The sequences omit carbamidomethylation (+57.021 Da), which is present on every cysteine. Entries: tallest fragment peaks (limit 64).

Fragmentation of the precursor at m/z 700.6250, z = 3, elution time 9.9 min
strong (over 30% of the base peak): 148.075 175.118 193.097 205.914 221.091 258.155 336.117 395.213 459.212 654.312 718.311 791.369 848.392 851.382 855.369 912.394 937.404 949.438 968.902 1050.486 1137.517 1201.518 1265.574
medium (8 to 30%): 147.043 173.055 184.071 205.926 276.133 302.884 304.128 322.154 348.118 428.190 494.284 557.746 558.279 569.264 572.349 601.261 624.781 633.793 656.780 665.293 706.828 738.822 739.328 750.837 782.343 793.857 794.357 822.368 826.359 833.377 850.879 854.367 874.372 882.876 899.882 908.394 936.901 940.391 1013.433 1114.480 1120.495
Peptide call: YGDGGSSFQSTTGHCVHM[+15.9949]R (99%)
Molecular formula: C85H126N28O31S2
Monoisotopic mass: 2098.8585 Da
Precursor mass error: -2.5 ppm
Explained intensity: 75%
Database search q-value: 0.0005
From protein: Heterogeneous nuclear ribonucleoprotein H2 (Hnrnph2, P70333)
Position in protein: 276-294
Stretches of unproven order: G5-S6
Annotation:
175.12 → y1
193.10 → a2
221.09 → b2
258.16 → y2-CH4SO
322.15 → y2
336.12 → b3
395.21 → y3-CH4SO
428.19 → y6^2+
459.21 → y3
494.28 → y4-CH4SO
557.75 → y9^2+
558.28 → y4
569.26 → y10-CH4SO^2+
601.26 → y10^2+
654.31 → y5-CH4SO
656.78 → y11-NH3^2+
665.29 → y11^2+
706.83 → y12-CH4SO^2+
718.31 → y5
738.82 → y12^2+
739.33 → y12^2+ isotope
782.34 → y13^2+
791.37 → y6-CH4SO
822.37 → y15-CH4SO^2+
848.39 → y7-CH4SO
850.88 → y16-CH4SO^2+
851.38 → y16-CH4SO^2+ isotope
854.37 → y15^2+
855.37 → y6
874.37 → y16-NH3^2+
882.88 → y16^2+
908.39 → y17-CH4SO^2+
912.39 → y7
936.90 → y18-CH4SO^2+
937.40 → y18-CH4SO^2+ isotope
940.39 → y17^2+
949.44 → y8-CH4SO
968.90 → y18^2+
1013.43 → y8
1050.49 → y9-CH4SO
1114.48 → y9
1137.52 → y10-CH4SO
1201.52 → y10
1265.57 → y11-CH4SO

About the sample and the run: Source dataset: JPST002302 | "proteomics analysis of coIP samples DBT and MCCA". Biological source: Mus musculus. Protease: trypsin. Spectra were acquired by HCD fragmentation; the instrument was Q Exactive.